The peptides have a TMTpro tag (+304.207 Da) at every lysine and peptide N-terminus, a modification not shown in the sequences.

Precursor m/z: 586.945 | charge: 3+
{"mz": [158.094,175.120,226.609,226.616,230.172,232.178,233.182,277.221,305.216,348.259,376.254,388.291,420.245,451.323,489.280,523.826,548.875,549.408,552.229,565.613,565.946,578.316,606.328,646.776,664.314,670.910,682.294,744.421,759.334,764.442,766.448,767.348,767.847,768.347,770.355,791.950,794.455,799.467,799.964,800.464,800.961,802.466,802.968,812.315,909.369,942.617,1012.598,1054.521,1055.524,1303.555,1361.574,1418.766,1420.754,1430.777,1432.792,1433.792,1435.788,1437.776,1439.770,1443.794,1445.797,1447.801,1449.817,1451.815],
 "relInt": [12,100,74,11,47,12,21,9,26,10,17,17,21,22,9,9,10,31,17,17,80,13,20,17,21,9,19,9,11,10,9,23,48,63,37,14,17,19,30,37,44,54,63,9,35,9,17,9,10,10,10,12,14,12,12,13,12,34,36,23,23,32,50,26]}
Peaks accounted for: y_1-17 = 158.09 | y_1 = 175.12 | intact tag = 305.22 | a_1 = 348.26 | b_1 = 376.25 | y_4 = 552.23 | prec-64^3 = 565.61 | y_6 = 812.32 | y_7 = 909.37
Candidate: AM[Oxidation]GNRPMEMMDR
Reliability: fairly confident, 90%
Modifications: oxidation on M2
Matched intensity: 15%
Cleavages seen: 5 of 11
Observed mass: 1757.813 Da
Order not fixed by the main ion series: M2-R5, M7-E8, M9-D11

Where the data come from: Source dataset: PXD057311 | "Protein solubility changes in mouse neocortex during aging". The analysed material came from Mus musculus. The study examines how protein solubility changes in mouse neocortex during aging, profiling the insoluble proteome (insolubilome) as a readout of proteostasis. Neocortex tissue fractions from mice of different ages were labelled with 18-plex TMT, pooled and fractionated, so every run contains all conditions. The sample: run type: fraction series; material: neocortex; fraction: basic pH fraction 64. Cleavage enzyme: trypsin. The peptide ions were fragmented by HCD; the mass spectrometer was Orbitrap Exploris 480.